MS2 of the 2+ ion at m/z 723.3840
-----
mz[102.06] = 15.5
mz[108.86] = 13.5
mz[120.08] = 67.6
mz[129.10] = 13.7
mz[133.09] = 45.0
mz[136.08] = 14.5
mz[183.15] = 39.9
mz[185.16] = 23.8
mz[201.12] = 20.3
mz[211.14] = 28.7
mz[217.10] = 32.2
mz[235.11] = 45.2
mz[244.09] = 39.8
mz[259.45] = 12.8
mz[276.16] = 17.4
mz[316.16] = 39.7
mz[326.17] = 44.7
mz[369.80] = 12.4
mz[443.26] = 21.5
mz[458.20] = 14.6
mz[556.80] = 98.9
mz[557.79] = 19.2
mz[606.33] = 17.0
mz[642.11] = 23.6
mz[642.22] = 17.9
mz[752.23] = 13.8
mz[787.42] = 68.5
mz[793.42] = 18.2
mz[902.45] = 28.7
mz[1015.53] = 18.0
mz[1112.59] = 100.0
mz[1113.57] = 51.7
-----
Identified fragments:
mz,ion
276.16,y2+
787.42,y7+
902.45,y8+
1015.53,y9+
1112.59,y10+
556.80,y10++
606.33,y11++
235.11,b2+
129.10,y1-H2O+
217.10,b2-H2O+
316.16,b3-H2O+
183.15,internal PL-CO
211.14,internal PL
326.17,internal PLD
102.06,immonium E
120.08,immonium F
Candidate sequences:
1. FSVPLDPTALEEK: 99%
Calculated monoisotopic mass: 1444.7450 Da | Precursor mass error: +5.9 ppm | Backbone bonds with an ion: 6 of 12 | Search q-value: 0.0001 | From protein: Synaptotagmin-12 (Syt12, Q920N7) | Neutral mass: 1444.753 Da | Residues whose order the peaks leave open: F1-S2, P7-E11, E12-K13

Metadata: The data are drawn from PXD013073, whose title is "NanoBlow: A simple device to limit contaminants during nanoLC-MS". In terms of species, the sample is from Mus musculus. Whole mouse brain lysed in SDC, reduced/alkylated, trypsin digested, HLB-SPE cleanup; Easy-nLC 1000 with 7 cm C18-AQ column, 12 or 120 min gradients, Q Exactive positive mode, top-15 DDA HCD. The sample: material: brain tryptic digest; dose: 100 ng peptide injected. Cleavage enzyme: trypsin. Note that the data were acquired on Q Exactive with HCD fragmentation.